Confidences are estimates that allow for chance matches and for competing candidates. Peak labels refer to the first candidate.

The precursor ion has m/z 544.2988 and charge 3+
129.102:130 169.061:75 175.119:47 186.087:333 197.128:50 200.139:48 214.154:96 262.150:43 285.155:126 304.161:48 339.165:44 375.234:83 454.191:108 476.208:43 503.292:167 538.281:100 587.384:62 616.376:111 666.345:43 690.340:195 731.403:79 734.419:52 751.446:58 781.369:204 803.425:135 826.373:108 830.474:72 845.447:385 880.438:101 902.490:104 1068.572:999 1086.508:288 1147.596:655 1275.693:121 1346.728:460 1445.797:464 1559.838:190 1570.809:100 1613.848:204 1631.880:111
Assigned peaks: y5 = 666.345, y6 +D = 781.369, y7 +V = 880.438, y10 +PGL = 1147.596, y11 +K = 1275.693, y12 +A = 1346.728, y13 +V = 1445.797, y14 +N = 1559.838, b2 +AN = 186.087, b3 +V = 285.155, b8 = 751.446, y1-H2O = 129.102, b2-NH3 = 169.061, b4-NH3 = 339.165, b8-NH3 = 734.419, AK internal = 200.139
Proposed sequence: ANVAKPGLVDDFEKK
Reliability: almost certain
Chemical formula: C73H119N19O23 | Matched intensity: 45% | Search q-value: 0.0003 | Source protein: ATP synthase peripheral stalk subunit d, mitochondrial (Atp5pd, Q9DCX2) | Position in protein: 59-73 | Taxon: Mus musculus | Stretches of unproven order: P6-L8, D11-K15

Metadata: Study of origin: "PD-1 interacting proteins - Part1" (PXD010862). The sample was prepared from Mus musculus. Sample details: material: CD4+ effector T cells; extract: Strep-Tactin affinity purification of PD-1 complexes. Digestion was done with trypsin. For these measurements the instrument was Orbitrap Fusion Lumos. Processing: isotope clusters collapsed and converted to charge 1; other peaks left as measured.